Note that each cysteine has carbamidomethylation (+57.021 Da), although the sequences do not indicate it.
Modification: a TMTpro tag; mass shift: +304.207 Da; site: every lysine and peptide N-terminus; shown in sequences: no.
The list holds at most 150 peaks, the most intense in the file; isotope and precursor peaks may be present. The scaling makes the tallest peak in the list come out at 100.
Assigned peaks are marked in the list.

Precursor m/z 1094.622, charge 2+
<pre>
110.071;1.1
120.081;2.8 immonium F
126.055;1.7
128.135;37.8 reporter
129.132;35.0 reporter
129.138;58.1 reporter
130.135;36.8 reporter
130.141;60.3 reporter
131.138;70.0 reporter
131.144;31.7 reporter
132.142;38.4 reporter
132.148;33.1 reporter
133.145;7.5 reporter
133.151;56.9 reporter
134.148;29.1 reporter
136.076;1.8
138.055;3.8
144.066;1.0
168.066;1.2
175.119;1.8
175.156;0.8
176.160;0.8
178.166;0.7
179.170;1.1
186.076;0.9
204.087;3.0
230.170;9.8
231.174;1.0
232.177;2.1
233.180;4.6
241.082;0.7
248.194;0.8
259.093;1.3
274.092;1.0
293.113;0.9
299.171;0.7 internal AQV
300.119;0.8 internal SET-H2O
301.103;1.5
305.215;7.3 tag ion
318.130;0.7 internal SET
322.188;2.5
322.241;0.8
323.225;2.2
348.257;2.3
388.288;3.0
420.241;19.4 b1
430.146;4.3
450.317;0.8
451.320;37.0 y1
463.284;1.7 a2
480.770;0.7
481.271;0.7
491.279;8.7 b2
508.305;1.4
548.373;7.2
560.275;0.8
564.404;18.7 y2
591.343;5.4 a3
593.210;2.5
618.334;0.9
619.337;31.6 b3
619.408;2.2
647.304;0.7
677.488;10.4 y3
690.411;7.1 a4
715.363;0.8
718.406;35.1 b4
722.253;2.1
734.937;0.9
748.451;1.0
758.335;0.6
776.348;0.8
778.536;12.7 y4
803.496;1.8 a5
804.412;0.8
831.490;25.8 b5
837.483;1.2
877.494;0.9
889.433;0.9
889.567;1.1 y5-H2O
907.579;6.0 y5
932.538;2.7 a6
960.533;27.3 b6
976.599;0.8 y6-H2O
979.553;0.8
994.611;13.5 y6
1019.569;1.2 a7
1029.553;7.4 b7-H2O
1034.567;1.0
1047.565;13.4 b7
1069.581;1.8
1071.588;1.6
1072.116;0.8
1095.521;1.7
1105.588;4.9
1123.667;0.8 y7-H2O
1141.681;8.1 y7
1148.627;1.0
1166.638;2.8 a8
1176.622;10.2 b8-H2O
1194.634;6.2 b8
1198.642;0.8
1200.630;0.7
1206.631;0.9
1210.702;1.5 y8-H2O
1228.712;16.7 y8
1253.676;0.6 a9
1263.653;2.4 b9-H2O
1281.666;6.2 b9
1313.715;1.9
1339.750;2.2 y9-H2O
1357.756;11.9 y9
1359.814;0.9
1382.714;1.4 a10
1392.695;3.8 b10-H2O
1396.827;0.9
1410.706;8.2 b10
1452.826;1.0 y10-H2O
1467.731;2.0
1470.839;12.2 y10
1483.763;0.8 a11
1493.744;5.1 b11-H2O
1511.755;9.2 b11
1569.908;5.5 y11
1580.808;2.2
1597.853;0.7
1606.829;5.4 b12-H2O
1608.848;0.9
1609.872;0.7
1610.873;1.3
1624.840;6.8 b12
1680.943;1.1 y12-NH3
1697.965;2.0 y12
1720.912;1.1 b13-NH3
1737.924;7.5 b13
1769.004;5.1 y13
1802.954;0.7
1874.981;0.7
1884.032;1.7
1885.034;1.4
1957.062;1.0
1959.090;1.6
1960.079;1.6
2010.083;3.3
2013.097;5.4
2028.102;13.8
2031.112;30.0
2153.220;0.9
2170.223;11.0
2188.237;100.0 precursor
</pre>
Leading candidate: DAQVLESFSETLLK
Match probability: 99%
PTMs: only the fixed ones
Theoretical neutral mass: 2187.2284 Da
Cleavages seen: 13 of 13
Neutral mass: 2187.229 Da
Order not fixed by the main ion series: none

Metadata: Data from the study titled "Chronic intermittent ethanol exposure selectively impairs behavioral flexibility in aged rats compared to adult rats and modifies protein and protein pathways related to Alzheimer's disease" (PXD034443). The origin of the sample is Rattus norvegicus. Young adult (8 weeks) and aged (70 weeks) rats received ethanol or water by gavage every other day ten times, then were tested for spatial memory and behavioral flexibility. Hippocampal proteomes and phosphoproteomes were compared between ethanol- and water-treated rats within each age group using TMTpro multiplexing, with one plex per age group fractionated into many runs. Conditions of this sample: material: hippocampus; time: aged (70 weeks old at start); tmt mix: ethanol gavage and water gavage rats; fraction: 3. Digestion of the proteins employed trypsin. Spectrometer: Q Exactive HF.